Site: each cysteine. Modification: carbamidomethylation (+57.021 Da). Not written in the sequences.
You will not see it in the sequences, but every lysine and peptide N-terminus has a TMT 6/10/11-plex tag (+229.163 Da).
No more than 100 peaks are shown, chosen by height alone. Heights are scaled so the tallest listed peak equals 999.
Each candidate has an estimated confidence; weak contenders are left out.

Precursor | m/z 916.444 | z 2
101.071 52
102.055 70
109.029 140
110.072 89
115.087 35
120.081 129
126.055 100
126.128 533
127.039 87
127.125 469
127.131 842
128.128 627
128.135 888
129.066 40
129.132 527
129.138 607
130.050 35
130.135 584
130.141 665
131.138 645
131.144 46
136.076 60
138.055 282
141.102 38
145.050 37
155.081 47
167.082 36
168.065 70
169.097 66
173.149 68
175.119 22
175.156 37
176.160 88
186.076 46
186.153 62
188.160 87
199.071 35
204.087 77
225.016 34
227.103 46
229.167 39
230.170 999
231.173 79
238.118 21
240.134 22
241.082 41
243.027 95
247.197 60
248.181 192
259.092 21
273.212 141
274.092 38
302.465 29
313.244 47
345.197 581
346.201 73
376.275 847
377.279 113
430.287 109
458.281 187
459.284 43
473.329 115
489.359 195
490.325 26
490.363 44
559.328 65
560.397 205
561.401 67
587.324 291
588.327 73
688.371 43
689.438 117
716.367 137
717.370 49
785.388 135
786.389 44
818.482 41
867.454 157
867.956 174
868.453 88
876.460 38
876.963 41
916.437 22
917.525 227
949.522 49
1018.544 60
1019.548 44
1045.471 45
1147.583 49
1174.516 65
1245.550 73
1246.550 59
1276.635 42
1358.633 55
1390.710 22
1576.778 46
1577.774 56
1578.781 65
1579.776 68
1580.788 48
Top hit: DLEES[Phospho]MEEALK
ID confidence: 99%
Other candidates: -
Molecular formula: C69[13C]8H129N14[15N]2O30PS; Calculated monoisotopic mass: 1830.8728 Da; Intensity explained: 77%; Bonds covered: 10 of 10; Source protein: AT-rich interactive domain-containing protein 4A (ARID4A, P29374)
Annotation: 102.055 = immonium E, 126.128 = reporter, 127.125 = reporter, 127.131 = reporter, 128.128 = reporter, 128.135 = reporter, 129.132 = reporter, 129.138 = reporter, 130.135 = reporter, 130.141 = reporter, 131.138 = reporter, 131.144 = reporter, 230.170 = intact tag, 231.173 = intact tag M+1, 241.082 = internal EE-H2O, 259.092 = internal EE, 345.197 = b1, 346.201 = b1 M+1, 376.275 = y1, 377.279 = y1 M+1, 430.287 = a2, 458.281 = b2, 459.284 = b2 M+1, 489.359 = y2, 490.363 = y2 M+1, 559.328 = a3, 560.397 = y3, 561.401 = y3 M+1, 587.324 = b3, 588.327 = b3 M+1, 688.371 = a4, 689.438 = y4, 716.367 = b4, 717.370 = b4 M+1, 785.388 = b5-H3PO4, 786.389 = b5-H3PO4 M+1, 818.482 = y5, 867.454 = prec-H3PO4++, 867.956 = prec-H3PO4++ M+1, 868.453 = prec-H3PO4++ M+2, 916.437 = prec++, 949.522 = y6, 1018.544 = y7-H3PO4, 1019.548 = y7-H3PO4 M+1, 1045.471 = b7-H3PO4, 1147.583 = y8-H3PO4, 1174.516 = b8-H3PO4, 1276.635 = y9-H3PO4, 1358.633 = b10-H3PO4

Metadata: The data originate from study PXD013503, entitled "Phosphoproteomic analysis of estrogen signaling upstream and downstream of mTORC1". The sample was obtained from Homo sapiens. Recorded for this sample: strain: MCF-7; material: cells; mixed conditions: estrogen; estrogen plus rapamycin. Instrument of acquisition: Q Exactive.